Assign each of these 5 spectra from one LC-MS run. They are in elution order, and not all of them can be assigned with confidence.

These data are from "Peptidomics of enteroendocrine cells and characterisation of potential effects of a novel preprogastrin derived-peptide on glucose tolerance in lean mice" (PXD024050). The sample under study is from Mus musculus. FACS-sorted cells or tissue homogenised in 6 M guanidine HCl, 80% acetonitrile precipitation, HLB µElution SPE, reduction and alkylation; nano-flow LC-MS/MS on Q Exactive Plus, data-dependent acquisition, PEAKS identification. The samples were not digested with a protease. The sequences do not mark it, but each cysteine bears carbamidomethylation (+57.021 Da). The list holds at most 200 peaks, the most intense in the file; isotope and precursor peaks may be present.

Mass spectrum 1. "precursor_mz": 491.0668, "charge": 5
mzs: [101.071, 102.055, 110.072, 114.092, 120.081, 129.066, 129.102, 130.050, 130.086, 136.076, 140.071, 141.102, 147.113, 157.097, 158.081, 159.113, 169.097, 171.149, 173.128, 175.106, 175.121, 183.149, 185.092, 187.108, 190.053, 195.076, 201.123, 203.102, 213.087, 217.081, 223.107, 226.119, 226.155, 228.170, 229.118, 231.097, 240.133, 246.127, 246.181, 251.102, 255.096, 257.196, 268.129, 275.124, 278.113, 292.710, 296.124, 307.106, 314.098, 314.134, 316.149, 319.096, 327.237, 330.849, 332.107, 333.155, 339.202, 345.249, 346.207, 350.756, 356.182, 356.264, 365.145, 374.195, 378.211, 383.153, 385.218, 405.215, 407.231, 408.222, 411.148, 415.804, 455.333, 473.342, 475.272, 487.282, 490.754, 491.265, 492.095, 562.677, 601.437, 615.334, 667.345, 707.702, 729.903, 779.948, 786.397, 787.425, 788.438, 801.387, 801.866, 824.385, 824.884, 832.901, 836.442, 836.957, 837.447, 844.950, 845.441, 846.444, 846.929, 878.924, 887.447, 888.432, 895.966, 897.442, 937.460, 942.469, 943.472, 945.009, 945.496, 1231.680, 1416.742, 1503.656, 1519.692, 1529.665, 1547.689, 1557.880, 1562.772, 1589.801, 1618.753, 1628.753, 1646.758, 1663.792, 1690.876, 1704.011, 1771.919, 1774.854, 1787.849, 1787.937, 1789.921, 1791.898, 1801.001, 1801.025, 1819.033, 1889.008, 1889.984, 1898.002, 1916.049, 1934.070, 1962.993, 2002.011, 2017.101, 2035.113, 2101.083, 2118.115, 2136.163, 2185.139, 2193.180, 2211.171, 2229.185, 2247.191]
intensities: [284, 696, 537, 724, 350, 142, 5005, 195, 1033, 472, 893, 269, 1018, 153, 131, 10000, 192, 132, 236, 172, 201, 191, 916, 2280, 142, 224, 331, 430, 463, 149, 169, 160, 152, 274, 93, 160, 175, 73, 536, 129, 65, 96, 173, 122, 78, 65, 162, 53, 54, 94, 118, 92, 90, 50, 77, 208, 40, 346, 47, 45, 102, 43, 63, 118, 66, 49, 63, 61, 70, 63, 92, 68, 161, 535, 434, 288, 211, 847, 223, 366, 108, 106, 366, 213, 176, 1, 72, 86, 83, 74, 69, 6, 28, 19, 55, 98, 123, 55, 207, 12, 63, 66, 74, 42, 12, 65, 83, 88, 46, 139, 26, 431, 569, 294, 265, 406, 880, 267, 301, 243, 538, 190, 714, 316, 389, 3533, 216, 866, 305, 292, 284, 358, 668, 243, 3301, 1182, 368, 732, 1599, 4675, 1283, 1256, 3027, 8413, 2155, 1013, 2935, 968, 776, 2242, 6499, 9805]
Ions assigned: y1+ +K 147.113, y2+ +V 246.181, y3+ +V 345.249, y3++ 173.128, y4+ +K 473.342, y5+ +K 601.437, y6++ +V 350.756, y15+ 1704.011, y16+ +D 1819.033, y17+ +D 1934.070, y18+ +T 2035.113, y19+ +T 2136.163, b2+ +SV 187.108, b3+ +E 316.149, y1-H2O+ 129.102, y1-NH3+ 130.086, y2-H2O+ 228.170, y3-H2O+ 327.237, y4-H2O+ 455.333, y5-NH3++ 292.710, y16-H2O+ 1801.025, y17-H2O+ 1916.049, y18-H2O+ 2017.101, y20-H2O+ 2247.191, b2-H2O+ 169.097, a2+ 159.113, internal TT-CO 175.106, internal TT-H2O 185.092, internal TV 201.123, internal TT 203.102, internal ET-H2O 213.087, internal TD 217.081, internal VE 229.118, internal ET 231.097, internal KK 257.196, internal TDD-H2O 314.098, internal TDD 332.107, internal VKK 356.264, E immonium 102.055
Possible peptides:
- SVETTDDGTTRRTETTVKKVVK	99%
Precursor error: -0.0 ppm; Order taken from the database: S1-V2, G8-T16

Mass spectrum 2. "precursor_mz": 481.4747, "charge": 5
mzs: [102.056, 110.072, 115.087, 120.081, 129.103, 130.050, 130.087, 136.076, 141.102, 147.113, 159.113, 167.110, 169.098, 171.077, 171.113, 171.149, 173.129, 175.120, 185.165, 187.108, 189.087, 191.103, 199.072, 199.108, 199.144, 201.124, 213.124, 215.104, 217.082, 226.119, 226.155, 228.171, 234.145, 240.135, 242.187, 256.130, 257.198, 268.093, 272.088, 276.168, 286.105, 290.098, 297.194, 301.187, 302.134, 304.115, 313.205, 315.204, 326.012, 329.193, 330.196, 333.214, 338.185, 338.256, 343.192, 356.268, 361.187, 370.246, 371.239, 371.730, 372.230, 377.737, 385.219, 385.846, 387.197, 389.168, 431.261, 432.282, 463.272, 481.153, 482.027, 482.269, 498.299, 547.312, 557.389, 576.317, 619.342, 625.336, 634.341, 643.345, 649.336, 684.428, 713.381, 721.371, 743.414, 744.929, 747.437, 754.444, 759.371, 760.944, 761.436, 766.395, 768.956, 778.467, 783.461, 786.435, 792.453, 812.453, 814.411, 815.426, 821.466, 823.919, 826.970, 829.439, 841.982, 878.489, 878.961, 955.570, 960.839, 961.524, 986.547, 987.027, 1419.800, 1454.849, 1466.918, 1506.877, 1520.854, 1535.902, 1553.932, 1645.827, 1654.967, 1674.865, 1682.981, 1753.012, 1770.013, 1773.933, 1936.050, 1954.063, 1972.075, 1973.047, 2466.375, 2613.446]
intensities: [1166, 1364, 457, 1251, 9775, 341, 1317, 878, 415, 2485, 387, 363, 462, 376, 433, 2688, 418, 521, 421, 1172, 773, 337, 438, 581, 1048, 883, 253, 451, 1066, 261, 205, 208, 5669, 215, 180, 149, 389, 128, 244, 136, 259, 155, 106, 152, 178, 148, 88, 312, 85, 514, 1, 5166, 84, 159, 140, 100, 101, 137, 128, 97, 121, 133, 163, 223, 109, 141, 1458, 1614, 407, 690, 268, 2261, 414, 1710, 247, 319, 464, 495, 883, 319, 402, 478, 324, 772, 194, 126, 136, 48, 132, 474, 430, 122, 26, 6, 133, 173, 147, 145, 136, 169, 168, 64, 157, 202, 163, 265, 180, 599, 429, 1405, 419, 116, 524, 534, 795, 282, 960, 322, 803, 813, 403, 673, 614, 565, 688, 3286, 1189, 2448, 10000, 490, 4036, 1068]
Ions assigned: y1+ +K 147.113, y2+ +S 234.145, y3+ +V 333.214, y3++ 167.110, y4+ +V 432.282, y5+ +D 547.312, y6+ +S 634.341, y7+ +S 721.371, y7++ 361.187, b2+ +VV 199.144, b4++ +KK 228.171, b12++ 684.428, b13+ +V 1466.918, b14+ +S 1553.932, b15+ +E 1682.981, b16+ +S 1770.013, b18+ +SD 1972.075, b18++ 986.547, y1-H2O+ 129.103, y1-NH3+ 130.087, y3-H2O+ 315.204, b14-NH3++ 768.956, b18-H2O+ 1954.063, a2+ 171.149, internal VS-CO 159.113, internal VS-H2O 169.098, internal VS 187.108, internal SE-CO 189.087, internal SE-H2O 199.072, internal DV 215.104, internal SE 217.082, internal KI 242.187, internal KK 257.198, internal SSD-H2O 272.088, internal SES-H2O 286.105, internal SSD 290.098, internal SDV 302.134, internal SES 304.115, internal VKK 356.268, internal ETR 387.197, internal SSDV 389.168, E immonium 102.056
Possible peptides:
- VVKKIETRDGKLVSESSDVVSK	99%
Precursor error: -0.4 ppm; Order taken from the database: I5-L12

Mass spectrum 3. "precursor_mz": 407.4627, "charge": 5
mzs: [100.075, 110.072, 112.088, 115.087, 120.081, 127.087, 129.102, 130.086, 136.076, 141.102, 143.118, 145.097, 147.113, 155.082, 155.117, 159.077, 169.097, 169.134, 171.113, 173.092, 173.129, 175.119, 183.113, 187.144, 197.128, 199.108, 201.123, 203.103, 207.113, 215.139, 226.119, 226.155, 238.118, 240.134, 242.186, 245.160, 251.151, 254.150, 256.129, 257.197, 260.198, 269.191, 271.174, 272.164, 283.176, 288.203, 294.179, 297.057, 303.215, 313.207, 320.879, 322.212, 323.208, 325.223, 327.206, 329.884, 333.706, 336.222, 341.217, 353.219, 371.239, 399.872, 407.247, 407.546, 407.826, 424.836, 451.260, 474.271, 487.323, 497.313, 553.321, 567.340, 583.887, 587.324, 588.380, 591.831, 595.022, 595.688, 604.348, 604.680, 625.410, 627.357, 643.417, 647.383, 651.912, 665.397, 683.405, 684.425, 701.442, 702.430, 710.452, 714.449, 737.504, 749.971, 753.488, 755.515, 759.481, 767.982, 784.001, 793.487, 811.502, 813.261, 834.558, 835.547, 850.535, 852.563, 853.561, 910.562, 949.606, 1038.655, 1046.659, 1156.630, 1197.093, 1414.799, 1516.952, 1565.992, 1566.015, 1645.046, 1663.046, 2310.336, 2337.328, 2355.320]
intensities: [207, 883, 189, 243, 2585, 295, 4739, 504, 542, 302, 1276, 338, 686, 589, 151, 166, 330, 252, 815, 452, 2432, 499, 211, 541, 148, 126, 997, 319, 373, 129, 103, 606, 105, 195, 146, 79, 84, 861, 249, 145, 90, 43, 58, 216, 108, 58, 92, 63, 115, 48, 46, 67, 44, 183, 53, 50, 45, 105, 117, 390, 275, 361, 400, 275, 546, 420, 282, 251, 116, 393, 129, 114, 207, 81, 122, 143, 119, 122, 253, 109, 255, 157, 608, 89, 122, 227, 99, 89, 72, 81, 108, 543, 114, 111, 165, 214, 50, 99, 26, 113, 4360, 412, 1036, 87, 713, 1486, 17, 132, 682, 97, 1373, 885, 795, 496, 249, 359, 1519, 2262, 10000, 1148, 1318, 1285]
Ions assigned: y1+ +K 147.113, y2+ +L 260.198, y6+ 643.417, y6++ 322.212, y6+++ 215.139, y7+ +A 714.449, y8+ +P 811.502, y8+++ 271.174, y9+ +V 910.562, y10+ +K 1038.655, y11++ +K 583.887, y15+ 1566.015, y16+ +P 1663.046, b2+ +VA 171.113, b3+ +T 272.164, y1-H2O+ 129.102, y1-NH3+ 130.086, y2-H2O+ 242.186, y6-H2O+ 625.410, y6-H2O++ 313.207, y8-H2O+ 793.487, y16-H2O+ 1645.046, b3-H2O+ 254.150, b4-H2O+ 353.219, b13-NH3++ 651.912, a2+ 143.118, internal PG-CO 127.087, internal PA-CO 141.102, internal AT-CO 145.097, internal PG 155.082, internal GT 159.077, internal PA 169.097, internal VP-CO 169.134, internal AT 173.092, internal TV-CO 173.129, internal TV-H2O 183.113, internal VP 197.128, internal TV 201.123, internal PAG 226.119, internal PK 226.155, internal PGT-H2O 238.118, internal PGT 256.129, internal KK 257.197, internal GPK 283.176, internal KVP 325.223
Possible peptides:
- VATVPGTLKKKVPAGPKTLK	99%
Precursor error: -0.1 ppm; Order taken from the database: V1-A2, G6-K9, G15-T18

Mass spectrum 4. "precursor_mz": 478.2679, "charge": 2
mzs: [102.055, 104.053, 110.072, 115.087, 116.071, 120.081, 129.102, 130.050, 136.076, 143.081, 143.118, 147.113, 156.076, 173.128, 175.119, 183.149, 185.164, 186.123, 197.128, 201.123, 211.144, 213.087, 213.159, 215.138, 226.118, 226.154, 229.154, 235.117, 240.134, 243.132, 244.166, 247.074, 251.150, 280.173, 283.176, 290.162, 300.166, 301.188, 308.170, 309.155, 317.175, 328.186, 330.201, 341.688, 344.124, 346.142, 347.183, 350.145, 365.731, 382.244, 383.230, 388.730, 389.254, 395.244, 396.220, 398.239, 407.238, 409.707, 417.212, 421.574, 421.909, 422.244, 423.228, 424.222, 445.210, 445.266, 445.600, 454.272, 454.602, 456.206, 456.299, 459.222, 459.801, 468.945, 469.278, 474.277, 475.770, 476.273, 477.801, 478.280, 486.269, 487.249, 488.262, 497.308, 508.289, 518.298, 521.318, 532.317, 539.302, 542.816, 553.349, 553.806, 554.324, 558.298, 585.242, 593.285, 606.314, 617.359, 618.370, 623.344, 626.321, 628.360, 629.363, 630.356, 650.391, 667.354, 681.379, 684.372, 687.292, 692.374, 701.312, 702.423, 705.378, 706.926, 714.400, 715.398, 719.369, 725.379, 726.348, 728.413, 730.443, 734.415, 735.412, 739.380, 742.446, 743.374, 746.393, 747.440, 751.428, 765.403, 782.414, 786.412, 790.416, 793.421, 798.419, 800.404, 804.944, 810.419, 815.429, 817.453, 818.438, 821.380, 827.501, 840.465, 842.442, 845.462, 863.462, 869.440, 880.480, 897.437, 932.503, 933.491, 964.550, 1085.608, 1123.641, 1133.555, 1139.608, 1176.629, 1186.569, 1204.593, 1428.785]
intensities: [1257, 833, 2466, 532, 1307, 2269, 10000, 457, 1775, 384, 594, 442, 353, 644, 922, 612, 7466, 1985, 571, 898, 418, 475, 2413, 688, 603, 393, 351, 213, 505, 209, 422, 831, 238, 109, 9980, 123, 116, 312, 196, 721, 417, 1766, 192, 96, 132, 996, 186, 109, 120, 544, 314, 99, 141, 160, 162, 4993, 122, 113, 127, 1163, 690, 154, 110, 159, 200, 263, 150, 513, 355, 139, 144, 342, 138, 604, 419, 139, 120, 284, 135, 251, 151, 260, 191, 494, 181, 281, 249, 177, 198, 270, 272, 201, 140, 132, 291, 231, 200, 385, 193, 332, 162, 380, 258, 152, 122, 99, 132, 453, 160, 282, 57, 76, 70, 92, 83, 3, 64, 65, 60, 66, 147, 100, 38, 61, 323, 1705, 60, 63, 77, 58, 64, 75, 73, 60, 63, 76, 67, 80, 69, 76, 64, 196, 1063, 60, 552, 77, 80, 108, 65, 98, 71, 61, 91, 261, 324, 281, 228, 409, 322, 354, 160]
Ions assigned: y1+ +P 116.071, y2+ +K 244.166, y3+ +G 301.188, y4+ +P 398.239, y5+ +V 497.308, y7+ +DM 743.374, y8+ +V 842.442, b2+ +IV 213.159, b3+ +D 328.186, b4+ +M 459.222, b5+ +V 558.298, b8+ +PGK 840.465, y2-H2O+ 226.154, y3-H2O+ 283.176, y7-NH3+ 726.348, a2+ 185.164, internal VDM 346.142, internal VPGK 382.244, internal VDMV 445.210, M immonium 104.053
Possible peptides:
- IVDMVPGKP	99%
Precursor error: +0.4 ppm; Order taken from the database: none

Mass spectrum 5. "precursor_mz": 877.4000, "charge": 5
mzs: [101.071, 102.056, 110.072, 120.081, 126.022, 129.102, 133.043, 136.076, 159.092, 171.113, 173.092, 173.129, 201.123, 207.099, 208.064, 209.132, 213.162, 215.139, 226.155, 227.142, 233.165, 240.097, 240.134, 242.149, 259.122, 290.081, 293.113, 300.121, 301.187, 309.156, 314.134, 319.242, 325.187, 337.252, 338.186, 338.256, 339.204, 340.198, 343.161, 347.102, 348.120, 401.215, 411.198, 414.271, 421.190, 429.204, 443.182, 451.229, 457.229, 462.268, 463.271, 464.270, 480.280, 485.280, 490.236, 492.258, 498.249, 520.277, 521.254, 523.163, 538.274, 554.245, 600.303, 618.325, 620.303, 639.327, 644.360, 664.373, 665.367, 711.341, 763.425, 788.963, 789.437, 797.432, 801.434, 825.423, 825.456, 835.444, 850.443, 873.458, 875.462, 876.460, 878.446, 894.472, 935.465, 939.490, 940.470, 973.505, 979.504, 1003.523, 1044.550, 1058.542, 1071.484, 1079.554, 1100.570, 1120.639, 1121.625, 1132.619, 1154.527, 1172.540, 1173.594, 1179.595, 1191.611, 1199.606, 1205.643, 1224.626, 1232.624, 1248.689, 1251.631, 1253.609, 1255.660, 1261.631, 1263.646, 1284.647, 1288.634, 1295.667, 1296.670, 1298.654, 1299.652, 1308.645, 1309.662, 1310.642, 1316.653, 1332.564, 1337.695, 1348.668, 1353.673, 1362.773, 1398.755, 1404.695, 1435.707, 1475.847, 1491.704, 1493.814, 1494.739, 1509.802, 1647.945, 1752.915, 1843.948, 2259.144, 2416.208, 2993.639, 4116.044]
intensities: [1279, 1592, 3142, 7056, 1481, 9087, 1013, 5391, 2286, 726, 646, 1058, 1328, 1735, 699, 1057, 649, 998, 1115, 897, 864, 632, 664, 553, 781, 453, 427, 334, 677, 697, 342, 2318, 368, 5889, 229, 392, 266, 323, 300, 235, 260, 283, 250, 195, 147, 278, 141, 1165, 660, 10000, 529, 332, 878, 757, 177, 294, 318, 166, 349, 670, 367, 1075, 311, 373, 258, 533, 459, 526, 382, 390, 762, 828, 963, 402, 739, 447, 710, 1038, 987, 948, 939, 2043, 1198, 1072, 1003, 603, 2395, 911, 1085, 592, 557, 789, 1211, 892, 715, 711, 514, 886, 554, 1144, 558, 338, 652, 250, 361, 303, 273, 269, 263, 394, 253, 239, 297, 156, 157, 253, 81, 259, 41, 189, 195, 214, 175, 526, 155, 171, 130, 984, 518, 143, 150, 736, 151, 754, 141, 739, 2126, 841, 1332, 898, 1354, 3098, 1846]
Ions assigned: none made
Possible peptides: not identified